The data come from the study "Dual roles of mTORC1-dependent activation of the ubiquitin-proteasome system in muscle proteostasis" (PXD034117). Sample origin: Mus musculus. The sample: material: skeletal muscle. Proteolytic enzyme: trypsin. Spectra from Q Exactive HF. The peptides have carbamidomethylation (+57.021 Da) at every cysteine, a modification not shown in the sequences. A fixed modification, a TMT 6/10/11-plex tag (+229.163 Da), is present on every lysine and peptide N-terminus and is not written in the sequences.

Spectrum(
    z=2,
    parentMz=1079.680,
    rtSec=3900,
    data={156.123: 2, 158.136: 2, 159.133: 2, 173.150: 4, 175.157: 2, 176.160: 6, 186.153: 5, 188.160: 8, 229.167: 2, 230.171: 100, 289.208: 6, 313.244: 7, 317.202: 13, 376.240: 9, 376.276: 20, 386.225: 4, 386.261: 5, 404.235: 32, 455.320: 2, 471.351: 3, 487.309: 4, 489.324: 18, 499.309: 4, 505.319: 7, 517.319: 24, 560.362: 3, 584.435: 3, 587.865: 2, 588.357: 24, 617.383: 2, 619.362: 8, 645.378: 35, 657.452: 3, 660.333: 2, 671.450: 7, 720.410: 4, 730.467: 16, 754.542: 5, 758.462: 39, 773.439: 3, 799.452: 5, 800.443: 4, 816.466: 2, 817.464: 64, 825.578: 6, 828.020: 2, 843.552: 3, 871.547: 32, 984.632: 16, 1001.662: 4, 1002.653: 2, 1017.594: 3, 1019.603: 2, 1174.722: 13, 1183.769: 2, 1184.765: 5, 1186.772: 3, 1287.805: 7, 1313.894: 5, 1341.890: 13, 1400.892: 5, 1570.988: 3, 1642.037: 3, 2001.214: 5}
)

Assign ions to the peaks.
y(1) +K 376.276
y(2) +E 505.319
y(3) +N 619.362
y(4) +T 720.410
y(5) +P 817.464
y(6) +K 1174.722
y(7) +L 1287.805
y(8) +L 1400.892
y(10) +GL 1570.988
y(11) +A 1642.037
b(1) +S 317.202
b(2) +S 404.235
b(3) +I 517.319
b(4) +A 588.357
b(5) +G 645.378
b(6) +L 758.462
b(7) +L 871.547
b(8) +L 984.632
b(9) +K 1341.890
b(9)²⁺ 671.450
y(2)-H2O 487.309
y(5)-H2O 799.452
y(5)-NH3 800.443
b(2)-H2O 386.225
b(3)-H2O 499.309
a(1) 289.208
a(2) 376.240
a(3) 489.324
a(4) 560.362
a(5) 617.383
a(6) 730.467
a(7) 843.552
a(9) 1313.894
internal KP 455.320
internal LK 471.351
internal LLK 584.435
cleaved tag 230.171

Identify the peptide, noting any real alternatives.
SSIAGLLLKPTNEK
Probability: 0.99

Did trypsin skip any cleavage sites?
It has none.